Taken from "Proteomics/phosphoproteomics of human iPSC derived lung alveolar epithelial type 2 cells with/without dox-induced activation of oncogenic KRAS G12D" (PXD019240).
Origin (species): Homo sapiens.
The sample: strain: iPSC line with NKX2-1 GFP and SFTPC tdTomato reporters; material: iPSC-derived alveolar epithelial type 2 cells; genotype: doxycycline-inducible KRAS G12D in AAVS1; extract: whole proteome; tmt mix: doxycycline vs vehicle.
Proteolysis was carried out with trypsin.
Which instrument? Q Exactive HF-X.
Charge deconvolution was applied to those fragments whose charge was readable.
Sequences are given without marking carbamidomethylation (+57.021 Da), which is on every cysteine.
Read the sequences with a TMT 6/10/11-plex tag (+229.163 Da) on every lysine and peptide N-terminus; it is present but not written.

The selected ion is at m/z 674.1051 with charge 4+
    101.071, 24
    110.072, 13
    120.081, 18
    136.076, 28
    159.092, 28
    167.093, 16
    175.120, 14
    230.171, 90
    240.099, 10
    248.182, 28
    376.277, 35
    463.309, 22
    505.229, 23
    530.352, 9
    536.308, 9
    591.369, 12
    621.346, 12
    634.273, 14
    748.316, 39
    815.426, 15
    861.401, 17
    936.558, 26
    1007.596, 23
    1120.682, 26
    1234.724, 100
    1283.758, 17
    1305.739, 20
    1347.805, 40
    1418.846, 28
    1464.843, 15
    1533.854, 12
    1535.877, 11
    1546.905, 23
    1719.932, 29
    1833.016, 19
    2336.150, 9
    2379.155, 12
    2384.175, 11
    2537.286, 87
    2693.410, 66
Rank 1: CDENILWLDYKNICK with a sodium ion in place of a proton (+21.982 Da); the site is not settled
How sure: very likely
Other candidates: none
Neutral mass: 2692.391 Da
Ions assigned: 230.171: whole tag; 2693.410: parent; 748.316: b4; 376.277: y1; 1719.932: y9; 136.076: imm(Y); 159.092: imm(W); 505.229: b2; 1833.016: y10; 1283.758: y6; 861.401: b5; 634.273: b3; 1533.854: y8; 536.308: y2